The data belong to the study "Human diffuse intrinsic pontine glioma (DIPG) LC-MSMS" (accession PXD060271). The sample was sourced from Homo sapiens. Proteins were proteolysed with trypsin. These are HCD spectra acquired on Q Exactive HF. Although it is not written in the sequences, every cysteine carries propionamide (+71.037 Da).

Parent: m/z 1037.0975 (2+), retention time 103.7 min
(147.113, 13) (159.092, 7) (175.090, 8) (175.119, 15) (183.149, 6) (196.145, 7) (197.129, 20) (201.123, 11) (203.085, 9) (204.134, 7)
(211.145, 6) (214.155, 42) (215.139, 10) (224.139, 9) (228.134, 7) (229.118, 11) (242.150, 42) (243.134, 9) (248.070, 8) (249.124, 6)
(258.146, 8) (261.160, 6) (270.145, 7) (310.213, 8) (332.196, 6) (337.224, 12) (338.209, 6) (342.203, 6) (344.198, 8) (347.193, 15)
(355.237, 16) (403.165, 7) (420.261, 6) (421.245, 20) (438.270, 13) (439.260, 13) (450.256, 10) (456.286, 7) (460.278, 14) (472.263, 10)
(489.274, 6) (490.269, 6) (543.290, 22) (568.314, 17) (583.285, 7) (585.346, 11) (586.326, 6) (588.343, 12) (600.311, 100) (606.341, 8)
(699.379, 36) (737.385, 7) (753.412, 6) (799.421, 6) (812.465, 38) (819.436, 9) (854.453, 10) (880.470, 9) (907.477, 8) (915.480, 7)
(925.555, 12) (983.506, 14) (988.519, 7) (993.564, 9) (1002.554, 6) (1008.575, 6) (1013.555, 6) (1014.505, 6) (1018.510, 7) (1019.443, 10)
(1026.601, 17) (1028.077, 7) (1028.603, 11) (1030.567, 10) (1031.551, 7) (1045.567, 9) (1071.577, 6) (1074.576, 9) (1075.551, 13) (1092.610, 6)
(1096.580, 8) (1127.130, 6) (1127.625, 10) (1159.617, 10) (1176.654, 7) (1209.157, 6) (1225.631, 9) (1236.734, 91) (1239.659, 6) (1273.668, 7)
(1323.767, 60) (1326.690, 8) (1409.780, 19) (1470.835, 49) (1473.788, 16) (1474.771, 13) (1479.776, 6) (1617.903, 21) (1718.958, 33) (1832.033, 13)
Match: QIITFFSPLTILVGPNGAGK - near certain, 99%
Error: +6.5 ppm
Matched intensity: 58%
Cleavages seen: 15 of 19
Protein: DNA repair protein RAD50 (RAD50, Q92878)
Residues: 23-42
Precursor neutral mass: 2072.180 Da
Peak assignments: {"y1": 147.113, "internal PL-CO": 183.149, "internal IT-H2O": 197.129, "y2": 204.134, "internal PL": 211.145, "a2": 214.155, "internal IT": 215.139, "b2-H2O": 224.139, "b2": 242.150, "internal TF": 249.124, "y3-NH3": 258.146, "y4": 332.196, "b3-H2O": 337.224, "b3-NH3": 338.209, "b3": 355.237, "b4-H2O": 438.270, "b4-NH3": 439.260, "b4": 456.286, "y6": 543.290, "y7-NH3": 583.285, "b5-H2O": 585.346, "b5-NH3": 586.326, "y7": 600.311, "y8": 699.379, "y9": 812.465, "b7-H2O": 819.436, "y10": 925.555, "y11-H2O": 1008.575, "y11": 1026.601, "parent-H2O²⁺": 1028.077, "b9-NH3": 1030.567, "y13": 1236.734, "y14": 1323.767, "y15": 1470.835, "y16": 1617.903, "y17": 1718.958, "y18": 1832.033}